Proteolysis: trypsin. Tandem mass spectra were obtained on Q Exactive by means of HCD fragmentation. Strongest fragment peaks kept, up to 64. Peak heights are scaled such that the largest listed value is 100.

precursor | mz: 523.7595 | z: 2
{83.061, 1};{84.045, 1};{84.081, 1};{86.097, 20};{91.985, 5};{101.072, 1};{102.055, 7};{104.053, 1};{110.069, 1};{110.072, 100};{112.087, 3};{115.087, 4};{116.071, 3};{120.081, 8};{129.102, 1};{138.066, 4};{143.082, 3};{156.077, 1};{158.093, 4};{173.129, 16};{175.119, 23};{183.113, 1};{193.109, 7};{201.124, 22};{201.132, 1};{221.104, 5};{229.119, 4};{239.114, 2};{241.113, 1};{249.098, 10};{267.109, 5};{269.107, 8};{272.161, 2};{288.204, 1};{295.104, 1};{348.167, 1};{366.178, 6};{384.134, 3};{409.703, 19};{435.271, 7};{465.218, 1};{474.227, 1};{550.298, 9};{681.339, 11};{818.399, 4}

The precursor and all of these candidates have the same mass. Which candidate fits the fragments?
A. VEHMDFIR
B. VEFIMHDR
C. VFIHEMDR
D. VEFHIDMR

A; VEHMDFIR.

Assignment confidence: 0.99
Peak annotations:
m/z 84.045: imm. E-H2O
m/z 86.097: imm. L/I
m/z 102.055: imm. E
m/z 104.053: imm. M
m/z 110.072: imm. H
m/z 112.087: imm. R-NH3
m/z 120.081: imm. F
m/z 158.093: y1-NH3+
m/z 175.119: y1+
m/z 201.124: a2+
m/z 229.119: b2+
m/z 239.114: EH-CO internal
m/z 241.113: HM-CO internal
m/z 249.098: EH-H2O internal
m/z 267.109: EH internal
m/z 269.107: HM internal
m/z 288.204: y2+
m/z 348.167: b3-H2O+
m/z 366.178: b3+
m/z 384.134: HMD internal
m/z 409.703: y6++
m/z 435.271: y3+
m/z 465.218: y7-H2O++
m/z 474.227: y7++
m/z 550.298: y4+
m/z 681.339: y5+
m/z 818.399: y6+